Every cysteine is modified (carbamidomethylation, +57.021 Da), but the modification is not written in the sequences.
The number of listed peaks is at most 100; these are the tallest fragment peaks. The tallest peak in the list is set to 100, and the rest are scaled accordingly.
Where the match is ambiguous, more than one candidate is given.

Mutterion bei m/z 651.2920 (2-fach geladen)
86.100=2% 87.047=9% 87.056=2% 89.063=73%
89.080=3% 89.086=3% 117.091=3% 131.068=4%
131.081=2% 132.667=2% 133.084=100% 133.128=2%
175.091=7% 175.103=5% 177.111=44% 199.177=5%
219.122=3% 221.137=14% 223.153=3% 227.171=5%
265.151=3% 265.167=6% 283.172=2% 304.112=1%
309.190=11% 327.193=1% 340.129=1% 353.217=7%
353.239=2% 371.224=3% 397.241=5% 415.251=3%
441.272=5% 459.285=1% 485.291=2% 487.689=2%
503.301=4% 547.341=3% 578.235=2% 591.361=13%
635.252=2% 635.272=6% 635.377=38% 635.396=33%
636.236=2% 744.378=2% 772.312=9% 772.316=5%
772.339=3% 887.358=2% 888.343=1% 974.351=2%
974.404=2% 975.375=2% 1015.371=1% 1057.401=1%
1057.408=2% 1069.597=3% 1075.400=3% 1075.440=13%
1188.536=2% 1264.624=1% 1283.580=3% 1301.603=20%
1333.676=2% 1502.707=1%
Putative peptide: LLTSDHGNCER
Estimated confidence: leaning
Runners-up: none in contention
Observed mass: 1300.569 Da
Assignments:
ion	m/z
immonium N	87.06
a_2+	199.18
b_4-H2O+	397.24
b_4+	415.25
y_8++	487.69
y_4+	578.24
y_5+	635.25
y_6+	772.32
y_7+	887.36
y_9-H2O+	1057.41
y_9+	1075.44

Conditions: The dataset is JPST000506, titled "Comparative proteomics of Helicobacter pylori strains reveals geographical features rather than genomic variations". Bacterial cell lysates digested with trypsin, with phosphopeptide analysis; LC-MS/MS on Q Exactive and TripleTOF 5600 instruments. The sample: organism: Helicobacter pylori. Proteolysis: trypsin.